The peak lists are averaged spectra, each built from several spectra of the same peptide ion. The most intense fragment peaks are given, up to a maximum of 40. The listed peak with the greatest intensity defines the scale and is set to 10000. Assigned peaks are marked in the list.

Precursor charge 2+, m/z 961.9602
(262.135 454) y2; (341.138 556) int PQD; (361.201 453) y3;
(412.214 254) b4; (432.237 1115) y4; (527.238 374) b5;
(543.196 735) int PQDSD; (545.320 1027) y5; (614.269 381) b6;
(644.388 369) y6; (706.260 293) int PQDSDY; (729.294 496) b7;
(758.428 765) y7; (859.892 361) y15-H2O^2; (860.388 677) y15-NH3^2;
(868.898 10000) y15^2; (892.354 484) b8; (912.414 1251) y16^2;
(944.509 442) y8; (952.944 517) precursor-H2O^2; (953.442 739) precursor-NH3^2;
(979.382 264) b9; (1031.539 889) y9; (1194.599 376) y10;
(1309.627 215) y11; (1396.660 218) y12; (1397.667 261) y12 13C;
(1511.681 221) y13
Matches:
* VSPQDSDYSWNVLAVDK [firm]
Modified residues: none; Monoisotopic mass: 1921.9058 Da; Cleavages seen: 14 of 16; Order taken from the database: P3-Q4, D16-K17

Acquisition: The material is from Zea mays. The technique used to fragment the peptides was CID.